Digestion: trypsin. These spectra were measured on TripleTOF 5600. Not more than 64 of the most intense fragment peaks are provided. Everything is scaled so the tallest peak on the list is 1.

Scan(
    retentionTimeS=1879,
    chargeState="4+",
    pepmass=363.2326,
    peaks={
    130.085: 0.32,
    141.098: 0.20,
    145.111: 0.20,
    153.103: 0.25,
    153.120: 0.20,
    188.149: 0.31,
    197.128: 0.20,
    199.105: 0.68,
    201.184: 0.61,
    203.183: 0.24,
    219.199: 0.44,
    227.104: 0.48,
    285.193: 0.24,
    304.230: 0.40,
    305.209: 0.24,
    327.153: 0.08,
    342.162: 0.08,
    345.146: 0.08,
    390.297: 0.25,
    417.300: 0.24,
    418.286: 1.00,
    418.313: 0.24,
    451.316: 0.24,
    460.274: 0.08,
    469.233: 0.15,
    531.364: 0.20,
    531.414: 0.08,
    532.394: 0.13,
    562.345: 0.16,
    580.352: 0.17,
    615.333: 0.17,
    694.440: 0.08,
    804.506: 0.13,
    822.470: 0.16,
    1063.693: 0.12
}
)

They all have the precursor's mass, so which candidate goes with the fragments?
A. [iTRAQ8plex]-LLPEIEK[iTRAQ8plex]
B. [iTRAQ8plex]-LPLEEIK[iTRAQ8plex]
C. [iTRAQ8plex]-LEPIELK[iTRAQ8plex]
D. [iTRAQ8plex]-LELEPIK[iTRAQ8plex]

Option A. Match counts for b and y ions: 6 for A, 3 for B, 2 for C and 2 for D.

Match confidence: 0.99
Explained peaks: 305.209 [whole tag], 390.297 [a1+], 418.286 [b1+], 451.316 [y1+], 460.274 [y5++], 531.364 [b2+], 562.345 [y2-H2O+], 580.352 [y2+], 804.506 [y4-H2O+], 822.470 [y4+]